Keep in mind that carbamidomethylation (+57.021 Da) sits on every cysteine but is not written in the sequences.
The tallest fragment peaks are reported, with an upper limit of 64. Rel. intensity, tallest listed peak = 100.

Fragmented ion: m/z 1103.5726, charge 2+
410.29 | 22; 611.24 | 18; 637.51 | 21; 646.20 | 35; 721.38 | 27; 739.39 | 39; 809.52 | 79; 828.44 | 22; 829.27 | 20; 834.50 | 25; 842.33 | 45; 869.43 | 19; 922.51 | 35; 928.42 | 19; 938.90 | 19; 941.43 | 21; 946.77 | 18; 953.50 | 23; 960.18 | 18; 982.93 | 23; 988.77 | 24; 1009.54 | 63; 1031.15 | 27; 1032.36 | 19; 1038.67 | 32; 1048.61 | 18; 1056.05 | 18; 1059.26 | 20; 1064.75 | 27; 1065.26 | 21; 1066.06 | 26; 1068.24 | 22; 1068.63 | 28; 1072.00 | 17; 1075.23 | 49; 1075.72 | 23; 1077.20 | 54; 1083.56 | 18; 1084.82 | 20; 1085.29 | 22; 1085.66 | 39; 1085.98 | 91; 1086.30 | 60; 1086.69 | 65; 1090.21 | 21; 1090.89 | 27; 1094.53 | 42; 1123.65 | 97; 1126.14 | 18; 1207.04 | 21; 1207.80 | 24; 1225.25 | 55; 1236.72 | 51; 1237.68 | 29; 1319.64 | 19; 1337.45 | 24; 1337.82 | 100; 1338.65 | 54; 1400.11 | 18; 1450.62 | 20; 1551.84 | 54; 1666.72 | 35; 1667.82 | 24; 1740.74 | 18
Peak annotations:
* 646.20 = y6
* 809.52 = y7 +Y
* 922.51 = y8 +L
* 1009.54 = y9 +S
* 1123.65 = y10 +N
* 1236.72 = y11 +L
* 1337.82 = y12 +T
* 1450.62 = y13 +L
* 1551.84 = y14 +T
* 1666.72 = y15 +D
* 869.43 = b9
* 1083.56 = b11 +TL
* 1319.64 = y12-H2O
* 410.29 = b5-NH3
* 637.51 = b7-H2O
* 739.39 = b8-NH3
* 953.50 = b10-NH3
* 1094.53 = precursor-H2O(2+)
* 1237.68 = y11+i
* 1338.65 = y12+i
* 1667.82 = y15+i
Peptide matches:
  QLAGGLDTLTLNSLYDDGALR, probability 99%
Modified residues: none
Precursor error: +1.3 ppm
Matched intensity: 42%
Bond coverage: 10 of 20
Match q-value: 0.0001

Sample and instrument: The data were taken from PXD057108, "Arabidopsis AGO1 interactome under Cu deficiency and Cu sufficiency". The sample analysed here came from Arabidopsis thaliana. The sample: strain: Col-0; material: seedlings; time: 12 days growth; extract: Strep-Tactin affinity purification of TST-AGO1 complexes. The enzyme used for digestion was trypsin. Mass spectrometer: Orbitrap Fusion. Fragmentation method: CID. Fragments were measured at unit resolution, so match them within 0.5 m/z.